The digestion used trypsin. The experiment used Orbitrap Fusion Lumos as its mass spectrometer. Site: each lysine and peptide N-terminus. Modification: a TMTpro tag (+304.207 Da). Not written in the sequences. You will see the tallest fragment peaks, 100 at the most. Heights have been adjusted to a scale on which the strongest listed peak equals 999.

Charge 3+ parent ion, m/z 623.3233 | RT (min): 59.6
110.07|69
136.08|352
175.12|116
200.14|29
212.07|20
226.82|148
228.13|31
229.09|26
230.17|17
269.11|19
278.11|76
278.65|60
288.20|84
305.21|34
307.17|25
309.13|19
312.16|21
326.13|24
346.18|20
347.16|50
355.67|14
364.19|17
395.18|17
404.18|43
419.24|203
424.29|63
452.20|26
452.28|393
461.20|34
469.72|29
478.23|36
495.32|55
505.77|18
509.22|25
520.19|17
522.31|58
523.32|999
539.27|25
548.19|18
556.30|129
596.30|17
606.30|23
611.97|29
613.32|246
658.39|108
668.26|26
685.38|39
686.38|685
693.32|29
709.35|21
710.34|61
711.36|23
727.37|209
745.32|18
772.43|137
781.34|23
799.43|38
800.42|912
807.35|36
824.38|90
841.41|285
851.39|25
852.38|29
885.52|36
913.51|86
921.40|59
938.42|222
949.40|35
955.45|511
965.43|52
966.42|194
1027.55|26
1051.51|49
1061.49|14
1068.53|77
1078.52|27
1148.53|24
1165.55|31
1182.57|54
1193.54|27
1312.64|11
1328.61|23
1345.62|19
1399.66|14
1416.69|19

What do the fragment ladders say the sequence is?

Precursor at m/z 623.3233 and 3+, hence neutral mass 1866.948 Da.

Take water plus a proton (19.018) as the start and read the y series from the C-terminus:
y1 175.12: +156.10 = R
y2 288.20: +113.08 = L/I
y3 419.24: +131.04 = M
y4 556.30: +137.06 = H
y5 613.32: +57.02 = G
y6 727.37: +114.05 = N
y7 841.41: +114.04 = N
y8 955.45: +114.04 = N
y9 1068.53: +113.08 = L/I
y10 1182.57: +114.04 = N
y12 1416.69: +234.12 = a mass that would fit A + Y, or F + S, or H + P
Interval from the last y ion to the full peptide (MH+): 451.27 = F with the terminal +304.21

For the b series, read from the N-terminus and start from a proton (1.007):
b1 452.28: +451.27 = F with the terminal +304.21
b2 523.32: +71.04 = A
b3 686.38: +163.06 = Y
b4 800.42: +114.04 = N
b5 913.51: +113.09 = L/I
b6 1027.55: +114.04 = N

FAYNINNNGHMLR matches; calculated mass 1866.948 Da. Note that the steps do not separate L from I.

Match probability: 99%
Peak annotations:
ion	m/z
imm. H	110.07
imm. Y	136.08
y1	175.12
internal NI-CO	200.14
internal NI	228.13
internal NN	229.09
internal HM	269.11
internal YN	278.11
y4++	278.65
y2	288.20
intact tag	305.21
y5++	307.17
internal NGH	309.13
internal GHM	326.13
y6-NH3++	355.67
y6++	364.19
y3	419.24
a1	424.29
b1	452.28
y8-NH3++	469.72
y8++	478.23
a2	495.32
b2	523.32
y4-NH3	539.27
y4	556.30
y5-NH3	596.30
y5	613.32
a3	658.39
b3	686.38
y6-NH3	710.34
y6	727.37
a4	772.43
b4	800.42
y7-NH3	824.38
y7	841.41
a5	885.52
b5	913.51
y8-NH3	938.42
y8	955.45
b6	1027.55
y9-NH3	1051.51
y9	1068.53
y10-NH3	1165.55
y10	1182.57
y11-NH3	1328.61
y12-NH3	1399.66
y12	1416.69